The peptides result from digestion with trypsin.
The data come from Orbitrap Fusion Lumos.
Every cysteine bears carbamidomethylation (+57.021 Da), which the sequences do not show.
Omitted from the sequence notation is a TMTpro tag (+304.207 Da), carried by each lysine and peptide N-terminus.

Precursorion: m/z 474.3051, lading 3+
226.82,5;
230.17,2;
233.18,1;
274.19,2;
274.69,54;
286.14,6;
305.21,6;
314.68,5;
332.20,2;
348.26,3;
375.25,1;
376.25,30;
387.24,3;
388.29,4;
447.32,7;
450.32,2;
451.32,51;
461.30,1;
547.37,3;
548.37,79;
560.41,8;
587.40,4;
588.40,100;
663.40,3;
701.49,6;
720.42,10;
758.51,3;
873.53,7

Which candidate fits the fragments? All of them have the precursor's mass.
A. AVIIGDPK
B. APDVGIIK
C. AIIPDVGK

A; AVIIGDPK. Matches among the b and y ions: 11 for A, 2 for B and 2 for C.

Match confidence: 99%
Ion assignments:
274.69 → y2²⁺
286.14 → internal IGD
305.21 → whole tag
332.20 → y3²⁺
348.26 → a1
376.25 → b1
447.32 → a2
451.32 → y1
548.37 → y2
560.41 → a3
588.40 → b3
663.40 → y3
701.49 → b4
720.42 → y4
758.51 → b5
873.53 → b6